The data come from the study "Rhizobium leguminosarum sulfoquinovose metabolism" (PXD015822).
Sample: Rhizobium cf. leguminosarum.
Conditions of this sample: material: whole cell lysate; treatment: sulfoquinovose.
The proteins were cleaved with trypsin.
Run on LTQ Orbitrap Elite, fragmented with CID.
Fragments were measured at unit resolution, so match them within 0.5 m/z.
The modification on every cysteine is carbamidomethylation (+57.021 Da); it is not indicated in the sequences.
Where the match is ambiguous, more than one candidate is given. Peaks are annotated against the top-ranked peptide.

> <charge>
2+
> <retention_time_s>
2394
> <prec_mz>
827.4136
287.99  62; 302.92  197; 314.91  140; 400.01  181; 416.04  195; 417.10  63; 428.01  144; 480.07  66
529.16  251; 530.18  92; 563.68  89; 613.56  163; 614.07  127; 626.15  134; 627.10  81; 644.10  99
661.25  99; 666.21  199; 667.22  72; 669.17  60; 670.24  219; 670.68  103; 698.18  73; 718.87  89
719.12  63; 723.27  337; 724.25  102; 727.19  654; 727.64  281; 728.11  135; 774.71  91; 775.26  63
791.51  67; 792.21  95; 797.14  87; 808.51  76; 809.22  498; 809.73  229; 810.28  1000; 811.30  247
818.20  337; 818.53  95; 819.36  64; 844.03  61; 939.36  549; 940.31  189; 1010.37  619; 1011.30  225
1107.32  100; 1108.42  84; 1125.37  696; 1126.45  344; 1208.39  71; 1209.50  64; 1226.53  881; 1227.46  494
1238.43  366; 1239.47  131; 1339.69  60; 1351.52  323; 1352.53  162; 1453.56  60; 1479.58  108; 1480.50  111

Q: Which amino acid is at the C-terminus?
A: It is arginine (R).

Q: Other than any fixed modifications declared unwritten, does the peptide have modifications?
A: No modifications to list.

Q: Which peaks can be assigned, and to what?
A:
mz,ion
302.92,y3
416.04,y4
666.21,y6
723.27,y7
810.28,y8
939.36,y9
1010.37,y10
1125.37,y11
1226.53,y12
613.56,y12^2+
1339.69,y13
670.24,y13^2+
1453.56,y14
727.19,y14^2+
314.91,b3
428.01,b4
644.10,b6
1238.43,b12
1351.52,b13
1479.58,b15
1208.39,y12-H2O
661.25,y13-H2O^2+
626.15,b6-H2O
698.18,b7-NH3
1107.32,b11-H2O
400.01,a4
529.16,y5 or b5
563.68,y11^2+ or b11^2+
792.21,y15^2+ or y8-H2O
818.20,precursor-H2O^2+
417.10,y4 iso1
667.22,y6 iso1
724.25,y7 iso1
811.30,y8 iso1
940.31,y9 iso1
1011.30,y10 iso1
1126.45,y11 iso1
1227.46,y12 iso1
1239.47,b12 iso1
1352.53,b13 iso1
1480.50,b15 iso1

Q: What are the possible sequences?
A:
#1 AENITDAESGHILGAR: confident

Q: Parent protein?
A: histidine kinase (A4A59_07700, A0A154IRF4, Rhizobium leguminosarum), residues 570 to 585; number of other genes with the same peptide: 4.